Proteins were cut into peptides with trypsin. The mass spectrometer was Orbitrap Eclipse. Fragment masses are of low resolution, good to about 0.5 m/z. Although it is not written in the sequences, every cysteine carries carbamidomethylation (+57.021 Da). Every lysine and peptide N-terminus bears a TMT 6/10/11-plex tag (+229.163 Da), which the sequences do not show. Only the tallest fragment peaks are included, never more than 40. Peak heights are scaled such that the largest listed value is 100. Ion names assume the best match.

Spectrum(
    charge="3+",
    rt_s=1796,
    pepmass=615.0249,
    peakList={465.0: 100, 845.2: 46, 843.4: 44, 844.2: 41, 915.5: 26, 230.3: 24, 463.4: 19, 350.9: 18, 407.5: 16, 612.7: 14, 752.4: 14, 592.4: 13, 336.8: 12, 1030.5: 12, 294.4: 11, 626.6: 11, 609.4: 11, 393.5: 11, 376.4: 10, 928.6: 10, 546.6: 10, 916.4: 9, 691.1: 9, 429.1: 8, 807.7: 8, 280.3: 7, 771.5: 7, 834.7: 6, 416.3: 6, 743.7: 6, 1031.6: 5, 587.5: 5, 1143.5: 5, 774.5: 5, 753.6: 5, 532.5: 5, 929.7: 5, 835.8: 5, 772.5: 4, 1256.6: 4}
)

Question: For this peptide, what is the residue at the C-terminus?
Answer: Lysine, symbol K.

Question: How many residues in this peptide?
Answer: Number of residues: 9.

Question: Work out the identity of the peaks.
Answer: y1 +K = 376.4, y2 +S = 463.4, y3 +E = 592.4, y4 +C = 752.4, y5 +Y = 915.5, y6 +D = 1030.5, y7 +L = 1143.5, y8 +L = 1256.6, b1 +K = 587.5, b1^2+ = 294.4, b2^2+ +L = 350.9, b3^2+ +L = 407.5, b4 +D = 928.6, b4^2+ = 465.0, b5^2+ +Y = 546.6, b6^2+ +C = 626.6, b7^2+ +E = 691.1, parent-18^3+ = 609.4, y5 isotope = 916.4, b4 isotope = 929.7, y6 isotope = 1031.6

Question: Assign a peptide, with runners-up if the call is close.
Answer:
* KLLDYCESK | 99%

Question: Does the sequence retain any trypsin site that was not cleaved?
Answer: 1 (after K1).

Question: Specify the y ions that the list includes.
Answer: y1, y2, y3, y4, y5, y6, y7 and y8.

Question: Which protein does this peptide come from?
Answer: Aldo-keto reductase family 1 member C13 (Akr1c13, Q8VC28), residues 201 to 209.